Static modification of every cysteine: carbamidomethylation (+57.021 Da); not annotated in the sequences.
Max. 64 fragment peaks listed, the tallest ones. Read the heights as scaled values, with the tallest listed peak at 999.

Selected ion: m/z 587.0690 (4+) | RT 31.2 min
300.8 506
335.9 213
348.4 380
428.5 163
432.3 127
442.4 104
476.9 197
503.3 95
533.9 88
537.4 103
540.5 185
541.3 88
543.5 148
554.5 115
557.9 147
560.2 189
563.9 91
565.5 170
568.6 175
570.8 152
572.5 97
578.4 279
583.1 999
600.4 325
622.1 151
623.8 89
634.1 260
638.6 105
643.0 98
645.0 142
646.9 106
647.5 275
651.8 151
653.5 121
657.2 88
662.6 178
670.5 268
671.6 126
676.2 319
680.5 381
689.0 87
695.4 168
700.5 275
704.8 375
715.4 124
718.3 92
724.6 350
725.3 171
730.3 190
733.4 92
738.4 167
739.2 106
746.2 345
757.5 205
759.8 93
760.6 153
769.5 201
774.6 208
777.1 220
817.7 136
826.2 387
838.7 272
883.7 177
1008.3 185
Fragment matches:
670.5 → y5
634.1 → y11²⁺
826.2 → y14²⁺ +QQQ
883.7 → y15²⁺ +D
695.4 → b6
348.4 → b6²⁺
540.5 → b9²⁺ +QQQ
746.2 → b13²⁺
774.6 → b14²⁺ +G
838.7 → b15²⁺ +K
1008.3 → b18²⁺ +PIE
724.6 → b19³⁺ +R
671.6 → y5 isotope
Rank 1: IGRRPDQQQPQGEGKPIERR 99%
Chemical formula: C97H165N37O31
Theoretical neutral mass: 2344.2472 Da
Precursor mass error: -0.1 ppm
Share of listed intensity explained: 26%
Bond coverage: 8 of 19
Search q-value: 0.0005
Source protein: SERPINE1 mRNA-binding protein 1 isoform X1 (SERBP1, A0A6J0TVA7)
Residues: 143-162
Residues whose order the peaks leave open: I1-P5, P10-E13, P16-E18

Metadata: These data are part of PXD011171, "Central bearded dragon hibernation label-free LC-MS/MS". Organism of origin: Pogona vitticeps. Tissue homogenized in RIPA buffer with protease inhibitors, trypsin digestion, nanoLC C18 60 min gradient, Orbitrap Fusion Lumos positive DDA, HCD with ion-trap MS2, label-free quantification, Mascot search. Proteolysis was carried out with trypsin. Run on Orbitrap Fusion Lumos. Fragments were measured at unit resolution, so match them within 0.5 m/z.